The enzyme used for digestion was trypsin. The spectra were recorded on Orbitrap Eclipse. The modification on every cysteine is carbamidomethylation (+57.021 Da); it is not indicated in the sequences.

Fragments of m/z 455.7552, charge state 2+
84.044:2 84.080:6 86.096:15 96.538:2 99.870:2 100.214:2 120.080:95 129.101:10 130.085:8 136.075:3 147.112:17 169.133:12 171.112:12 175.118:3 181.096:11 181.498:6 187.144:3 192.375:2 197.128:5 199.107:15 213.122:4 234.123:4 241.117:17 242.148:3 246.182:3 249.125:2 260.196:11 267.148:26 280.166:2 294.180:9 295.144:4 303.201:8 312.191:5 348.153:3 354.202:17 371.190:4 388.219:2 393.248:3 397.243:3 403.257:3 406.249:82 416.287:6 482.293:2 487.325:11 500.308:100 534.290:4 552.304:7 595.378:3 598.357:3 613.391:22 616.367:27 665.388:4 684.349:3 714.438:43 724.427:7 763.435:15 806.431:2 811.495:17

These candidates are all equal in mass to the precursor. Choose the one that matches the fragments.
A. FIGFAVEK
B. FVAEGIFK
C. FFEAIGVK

C; FFEAIGVK.

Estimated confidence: high, 99%
Fragment matches: 84.04 = imm E-H2O | 84.08 = imm K-NH3 | 86.10 = imm L/I | 120.08 = imm F | 129.10 = y1-H2O | 130.09 = y1-NH3 | 147.11 = y1 | 242.15 = internal-AIG | 246.18 = y2 | 267.15 = a2 | 295.14 = b2 | 303.20 = y3 | 348.15 = internal-FEA | 371.19 = internal-EAIG | 416.29 = y4 | 487.33 = y5 | 598.36 = y6-H2O | 616.37 = y6 | 763.44 = y7